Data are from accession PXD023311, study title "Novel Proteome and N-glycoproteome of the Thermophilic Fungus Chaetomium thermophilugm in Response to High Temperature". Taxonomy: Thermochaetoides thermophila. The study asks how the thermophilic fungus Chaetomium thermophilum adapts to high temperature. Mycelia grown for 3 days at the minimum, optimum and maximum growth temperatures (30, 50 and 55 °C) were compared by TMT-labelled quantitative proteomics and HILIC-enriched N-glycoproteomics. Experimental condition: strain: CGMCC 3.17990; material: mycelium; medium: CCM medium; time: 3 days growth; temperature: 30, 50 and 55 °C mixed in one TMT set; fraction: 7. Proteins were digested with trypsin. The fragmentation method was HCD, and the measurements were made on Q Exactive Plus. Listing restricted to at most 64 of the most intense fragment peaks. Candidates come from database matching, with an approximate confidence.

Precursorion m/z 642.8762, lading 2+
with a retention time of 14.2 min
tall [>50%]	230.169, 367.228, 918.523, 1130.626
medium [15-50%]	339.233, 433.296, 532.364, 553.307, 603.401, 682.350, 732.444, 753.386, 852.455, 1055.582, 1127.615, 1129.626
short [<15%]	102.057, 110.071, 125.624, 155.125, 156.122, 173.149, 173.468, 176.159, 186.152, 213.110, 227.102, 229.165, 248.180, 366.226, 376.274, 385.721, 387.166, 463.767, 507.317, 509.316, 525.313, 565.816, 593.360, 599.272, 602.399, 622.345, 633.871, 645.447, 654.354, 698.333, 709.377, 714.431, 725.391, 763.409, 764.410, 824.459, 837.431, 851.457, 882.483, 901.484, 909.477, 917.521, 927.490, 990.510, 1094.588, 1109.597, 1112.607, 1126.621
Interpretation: [TMT6plex]-HWEAVGK[TMT6plex]
Conf.: 0.99
Other possibilities: none close
Modified residues: a TMT 6/10/11-plex tag on the N-terminus and a TMT 6/10/11-plex tag on K7 | Calculated mass: 1283.7392 Da | Matched intensity: 62% | Backbone bonds with an ion: 6 of 6 | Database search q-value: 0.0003 | Source protein: Dl-glycerol-3-phosphatase-like protein (CTHT_0059930, G0SEW4) | Order not shown by the fragments: none
Ions assigned:
y1 +K[TMT6plex]: 376.27
y2 +G: 433.30
y3 +V: 532.36
y4 +A: 603.40
y5 +E: 732.44
y6 +W: 918.52
b1 +[TMT6plex]-H: 367.23
b2 +W: 553.31
b3 +E: 682.35
b4 +A: 753.39
b5 +V: 852.46
b6 +G: 909.48
y5-H2O: 714.43
a1: 339.23
a2: 525.31
a3: 654.35
a4: 725.39
a5: 824.46
precursor-H2O 2+: 633.87
internal-WEA: 387.17
imm. H: 110.07
whole tag: 230.17